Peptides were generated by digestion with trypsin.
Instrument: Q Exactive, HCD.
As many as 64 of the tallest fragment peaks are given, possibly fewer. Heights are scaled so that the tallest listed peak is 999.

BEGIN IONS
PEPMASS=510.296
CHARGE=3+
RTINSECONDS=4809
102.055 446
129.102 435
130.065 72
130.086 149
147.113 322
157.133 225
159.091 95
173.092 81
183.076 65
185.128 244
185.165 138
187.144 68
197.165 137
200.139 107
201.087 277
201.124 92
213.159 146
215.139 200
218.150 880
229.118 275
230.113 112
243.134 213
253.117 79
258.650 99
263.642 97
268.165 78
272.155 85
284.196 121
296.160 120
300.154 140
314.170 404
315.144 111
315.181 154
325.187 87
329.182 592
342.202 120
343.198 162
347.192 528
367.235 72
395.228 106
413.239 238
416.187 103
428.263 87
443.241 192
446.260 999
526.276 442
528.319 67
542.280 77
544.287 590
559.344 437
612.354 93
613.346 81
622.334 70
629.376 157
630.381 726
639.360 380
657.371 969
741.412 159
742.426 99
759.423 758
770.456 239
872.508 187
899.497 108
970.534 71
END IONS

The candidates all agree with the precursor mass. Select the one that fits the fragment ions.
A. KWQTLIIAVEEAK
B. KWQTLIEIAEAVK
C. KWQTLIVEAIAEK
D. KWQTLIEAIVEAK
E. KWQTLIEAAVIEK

Option D: KWQTLIEAIVEAK. Matched b and y ions by option: 10 for A, 11 for B, 9 for C, 15 for D and 12 for E.

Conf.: 0.99
Fragment ions: immonium E at 102.055 | y1-H2O+ at 129.102 | y1-NH3+ at 130.086 | y1+ at 147.113 | int AI-CO at 157.133 | immonium W at 159.091 | int EA-CO at 173.092 | int EA-H2O at 183.076 | int AI at 185.128 | int IV-CO at 185.165 | int TL-CO at 187.144 | y2-H2O+ at 200.139 | int EA at 201.087 | y2-NH3+ at 201.124 | int IV at 213.159 | int TL at 215.139 | y2+ at 218.150 | int VE at 229.118 | int QT at 230.113 | int IE at 243.134 | b4-H2O++ at 263.642 | int AIV at 284.196 | int IEA-H2O at 296.160 | int VEA at 300.154 | int IEA at 314.170 | int WQ at 315.144 | b2+ at 315.181 | int QTL-H2O at 325.187 | y3-H2O+ at 329.182 | int IVE at 342.202 | int QTL at 343.198 | y3+ at 347.192 | int EAIV at 413.239 | b3+ at 443.241 | y4+ at 446.260 | b4-H2O+ at 526.276 | b4+ at 544.287 | y5+ at 559.344 | a5+ at 629.376 | y6+ at 630.381 | b5-H2O+ at 639.360 | b5+ at 657.371 | y7-H2O+ at 741.412 | y7+ at 759.423 | b6+ at 770.456 | y8+ at 872.508 | b7+ at 899.497 | b8+ at 970.534